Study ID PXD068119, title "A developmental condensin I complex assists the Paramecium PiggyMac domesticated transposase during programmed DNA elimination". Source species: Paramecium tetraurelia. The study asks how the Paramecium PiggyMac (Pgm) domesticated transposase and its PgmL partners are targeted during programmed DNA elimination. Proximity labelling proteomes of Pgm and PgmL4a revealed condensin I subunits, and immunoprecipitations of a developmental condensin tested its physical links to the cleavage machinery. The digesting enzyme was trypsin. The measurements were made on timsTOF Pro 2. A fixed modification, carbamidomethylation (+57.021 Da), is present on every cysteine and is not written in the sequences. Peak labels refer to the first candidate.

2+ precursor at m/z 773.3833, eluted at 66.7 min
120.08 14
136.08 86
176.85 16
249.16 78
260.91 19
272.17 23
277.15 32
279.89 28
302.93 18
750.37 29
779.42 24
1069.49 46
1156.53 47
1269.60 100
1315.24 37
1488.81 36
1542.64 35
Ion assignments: 272.17 -> y2 +PR, 750.37 -> y6, 1069.49 -> y9 +GFD, 1156.53 -> y10 +S, 1269.60 -> y11 +L, 277.15 -> b2 +IY, 249.16 -> a2, 120.08 -> immonium F, 136.08 -> immonium Y
Peptide call: IYLSGFDESYVPR
Conf.: 90%
Modified residues: none
Chemical formula: C72H104N16O22
Calculated monoisotopic mass: 1544.7511 Da
Error: +0.6 ppm
Matched intensity: 68%
Backbone bonds with an ion: 5 of 12
Residues the ladder does not order: I1-Y2, G5-D7, E8-V11, P12-R13